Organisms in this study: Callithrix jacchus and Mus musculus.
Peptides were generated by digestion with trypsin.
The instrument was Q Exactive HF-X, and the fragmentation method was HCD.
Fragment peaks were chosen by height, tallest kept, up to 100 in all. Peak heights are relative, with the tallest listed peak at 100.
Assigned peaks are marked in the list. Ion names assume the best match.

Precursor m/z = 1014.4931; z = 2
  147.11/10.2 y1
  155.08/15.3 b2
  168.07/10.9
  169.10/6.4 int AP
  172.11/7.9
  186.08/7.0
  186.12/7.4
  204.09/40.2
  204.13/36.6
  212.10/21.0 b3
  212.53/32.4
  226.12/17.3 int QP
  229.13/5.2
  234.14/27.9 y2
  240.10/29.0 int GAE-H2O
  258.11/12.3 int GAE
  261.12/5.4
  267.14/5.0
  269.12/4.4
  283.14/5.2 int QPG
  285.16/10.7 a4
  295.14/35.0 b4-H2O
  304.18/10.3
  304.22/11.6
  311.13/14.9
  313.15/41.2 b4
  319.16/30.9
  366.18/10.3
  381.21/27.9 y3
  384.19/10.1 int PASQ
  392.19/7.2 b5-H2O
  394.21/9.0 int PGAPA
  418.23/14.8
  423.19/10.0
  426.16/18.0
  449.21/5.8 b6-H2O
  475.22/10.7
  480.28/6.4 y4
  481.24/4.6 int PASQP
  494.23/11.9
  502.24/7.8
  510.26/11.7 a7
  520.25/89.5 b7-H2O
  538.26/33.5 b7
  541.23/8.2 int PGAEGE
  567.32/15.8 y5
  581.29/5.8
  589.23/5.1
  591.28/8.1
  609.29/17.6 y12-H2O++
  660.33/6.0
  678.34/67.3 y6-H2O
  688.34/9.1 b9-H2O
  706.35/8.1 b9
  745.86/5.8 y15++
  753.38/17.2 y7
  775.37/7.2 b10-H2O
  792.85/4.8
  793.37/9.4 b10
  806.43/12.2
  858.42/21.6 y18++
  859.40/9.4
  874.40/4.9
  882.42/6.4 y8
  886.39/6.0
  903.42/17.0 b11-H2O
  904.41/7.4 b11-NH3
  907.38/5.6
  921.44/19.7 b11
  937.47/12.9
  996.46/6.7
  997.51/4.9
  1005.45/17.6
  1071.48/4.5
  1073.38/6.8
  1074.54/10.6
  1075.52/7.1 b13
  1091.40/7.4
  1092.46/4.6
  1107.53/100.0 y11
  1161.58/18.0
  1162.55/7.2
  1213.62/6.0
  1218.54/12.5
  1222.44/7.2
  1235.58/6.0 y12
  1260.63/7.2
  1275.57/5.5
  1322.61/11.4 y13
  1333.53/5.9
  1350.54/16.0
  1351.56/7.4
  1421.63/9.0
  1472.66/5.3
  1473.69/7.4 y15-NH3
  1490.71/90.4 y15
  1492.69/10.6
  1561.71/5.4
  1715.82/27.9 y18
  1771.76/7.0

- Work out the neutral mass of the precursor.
  The m/z less the proton mass (1.00728), all multiplied by 2, is 2026.972 Da.

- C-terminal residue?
  It is lysine (K).

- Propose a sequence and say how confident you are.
  PGGTPGAPASQPGAEGESVFSK (99%)

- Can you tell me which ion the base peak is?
  The peak at m/z 1107.53 is the ion y11, which here means the last 11 residues (PGAEGESVFSK), charge 1+.

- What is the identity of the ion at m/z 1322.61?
  The peak at m/z 1322.61 belongs to y13, i.e. the last 13 residues (SQPGAEGESVFSK), charge 1+.

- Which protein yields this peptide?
  Protein bassoon (Bsn, O88737, Mus musculus), residues 3893 to 3914 (shared; other genes: 1).